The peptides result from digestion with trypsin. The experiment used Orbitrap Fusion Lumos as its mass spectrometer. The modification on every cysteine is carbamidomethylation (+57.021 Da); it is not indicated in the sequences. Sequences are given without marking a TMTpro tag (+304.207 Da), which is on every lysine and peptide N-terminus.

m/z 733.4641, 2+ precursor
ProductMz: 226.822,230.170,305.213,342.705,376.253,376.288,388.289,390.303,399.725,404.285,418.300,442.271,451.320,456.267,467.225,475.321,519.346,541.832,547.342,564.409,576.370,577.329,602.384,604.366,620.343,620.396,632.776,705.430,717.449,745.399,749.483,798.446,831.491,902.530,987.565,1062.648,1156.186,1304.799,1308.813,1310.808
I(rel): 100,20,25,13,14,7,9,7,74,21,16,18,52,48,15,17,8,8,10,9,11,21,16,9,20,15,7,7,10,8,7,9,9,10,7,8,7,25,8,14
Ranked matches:
- VAEINALK - high, 99%
PTMs: only the fixed ones | Calculated monoisotopic mass: 1464.9161 Da | Matched intensity: 27%
Peak labels: intact tag = 305.21, a1 = 376.29, b1 = 404.29, y1 = 451.32, b2 = 475.32, y2 = 564.41, a3 = 576.37, b3 = 604.37, b4 = 717.45, y4 = 749.48, b5 = 831.49, b6 = 902.53, y7 = 1062.65